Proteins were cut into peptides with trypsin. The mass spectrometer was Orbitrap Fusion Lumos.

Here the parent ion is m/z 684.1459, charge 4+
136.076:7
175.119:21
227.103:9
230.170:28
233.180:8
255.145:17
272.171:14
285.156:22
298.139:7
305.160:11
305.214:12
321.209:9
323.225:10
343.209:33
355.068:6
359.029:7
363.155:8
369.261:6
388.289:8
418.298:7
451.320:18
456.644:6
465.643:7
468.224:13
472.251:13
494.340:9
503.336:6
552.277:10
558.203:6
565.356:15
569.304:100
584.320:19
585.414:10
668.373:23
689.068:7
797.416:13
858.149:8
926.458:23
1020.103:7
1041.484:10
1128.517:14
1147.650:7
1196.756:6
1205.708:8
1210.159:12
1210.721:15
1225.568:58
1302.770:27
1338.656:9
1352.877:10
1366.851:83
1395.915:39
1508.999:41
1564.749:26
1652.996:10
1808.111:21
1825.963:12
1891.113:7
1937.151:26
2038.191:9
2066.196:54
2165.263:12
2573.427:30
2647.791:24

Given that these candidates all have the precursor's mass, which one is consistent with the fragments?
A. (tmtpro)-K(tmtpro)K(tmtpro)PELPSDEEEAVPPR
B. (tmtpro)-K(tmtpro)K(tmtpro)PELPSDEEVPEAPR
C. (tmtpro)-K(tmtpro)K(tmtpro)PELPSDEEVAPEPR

B

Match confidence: secure
Assigned peaks: 175.119 is y1, 227.103 is internal PE, 255.145 is y2-NH3, 272.171 is y2, 285.156 is y5++, 298.139 is internal PEA, 305.214 is whole tag, 343.209 is y3, 369.261 is b1++, 472.251 is y4, 552.277 is y5-NH3, 558.203 is internal PSDEE, 569.304 is y5, 585.414 is b2++, 668.373 is y6, 797.416 is y7, 926.458 is y8, 1041.484 is y9, 1128.517 is y10, 1225.568 is y11, 1338.656 is y12, 1395.915 is b4, 1508.999 is b5, 1564.749 is y14, 1808.111 is b8, 1937.151 is b9, 2038.191 is a10, 2066.196 is b10, 2165.263 is b11